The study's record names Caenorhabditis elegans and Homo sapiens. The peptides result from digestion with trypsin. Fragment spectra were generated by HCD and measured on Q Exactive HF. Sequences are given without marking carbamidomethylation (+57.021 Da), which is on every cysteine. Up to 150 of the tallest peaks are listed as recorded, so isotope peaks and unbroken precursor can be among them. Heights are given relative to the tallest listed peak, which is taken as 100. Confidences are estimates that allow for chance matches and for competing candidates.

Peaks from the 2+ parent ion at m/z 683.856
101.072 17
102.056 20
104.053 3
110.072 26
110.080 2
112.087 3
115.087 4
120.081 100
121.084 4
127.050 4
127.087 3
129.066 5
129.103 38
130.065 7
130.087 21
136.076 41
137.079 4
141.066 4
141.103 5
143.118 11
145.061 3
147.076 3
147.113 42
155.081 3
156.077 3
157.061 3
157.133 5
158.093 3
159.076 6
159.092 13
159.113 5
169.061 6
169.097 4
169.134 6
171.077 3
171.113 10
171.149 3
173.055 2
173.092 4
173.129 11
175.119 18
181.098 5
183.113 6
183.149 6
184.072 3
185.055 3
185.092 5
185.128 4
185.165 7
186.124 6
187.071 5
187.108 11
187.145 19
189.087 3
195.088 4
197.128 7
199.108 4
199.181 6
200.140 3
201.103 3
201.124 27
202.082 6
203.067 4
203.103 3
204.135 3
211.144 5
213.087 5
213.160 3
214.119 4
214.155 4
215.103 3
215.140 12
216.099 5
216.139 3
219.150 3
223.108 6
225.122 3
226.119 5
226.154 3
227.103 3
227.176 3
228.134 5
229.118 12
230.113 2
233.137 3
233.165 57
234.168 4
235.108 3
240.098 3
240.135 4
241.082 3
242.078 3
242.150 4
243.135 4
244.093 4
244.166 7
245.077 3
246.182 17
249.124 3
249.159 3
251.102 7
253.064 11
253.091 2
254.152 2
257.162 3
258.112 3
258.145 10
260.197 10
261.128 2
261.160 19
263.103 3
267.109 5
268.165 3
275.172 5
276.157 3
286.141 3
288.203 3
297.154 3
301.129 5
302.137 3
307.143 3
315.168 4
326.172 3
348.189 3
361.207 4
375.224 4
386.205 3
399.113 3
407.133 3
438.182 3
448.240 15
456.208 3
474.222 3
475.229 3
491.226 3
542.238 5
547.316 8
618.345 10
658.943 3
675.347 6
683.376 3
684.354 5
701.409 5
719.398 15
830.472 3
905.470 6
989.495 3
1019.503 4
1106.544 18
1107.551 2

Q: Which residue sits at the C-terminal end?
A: Lysine [K].

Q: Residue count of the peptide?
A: The peptide is 12 residues long.

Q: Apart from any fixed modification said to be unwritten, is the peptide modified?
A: None.

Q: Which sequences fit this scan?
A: FLSNWTAVSDVK (0.99)

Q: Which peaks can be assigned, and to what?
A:
ion	m/z
immonium F	120.081
a2	233.165
y1	147.113
y1-H2O	129.103
y1-NH3	130.087
b2	261.160
y10	1106.544
y2	246.182
y7	719.398
y4	448.240
immonium W	159.092
int(AVS)	258.145
y6	618.345
y5	547.316
y8	905.470
parent-NH3²⁺	675.347
immonium F isotope	121.084
y3	361.207
a2 isotope	234.168
int(LSN)	315.168
y9	1019.503
int(AVS-H2O)	240.135
int(LSN-H2O)	297.154
int(VSD)	302.137
b3	348.189
y10 isotope	1107.551

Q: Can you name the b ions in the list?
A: b2 and b3.

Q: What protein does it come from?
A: Probable enoyl-CoA hydratase, mitochondrial (ech-6, P34559, Caenorhabditis elegans), residues 114 to 125.

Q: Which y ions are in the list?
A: y1, y2, y3, y4, y5, y6, y7, y8, y9 and y10.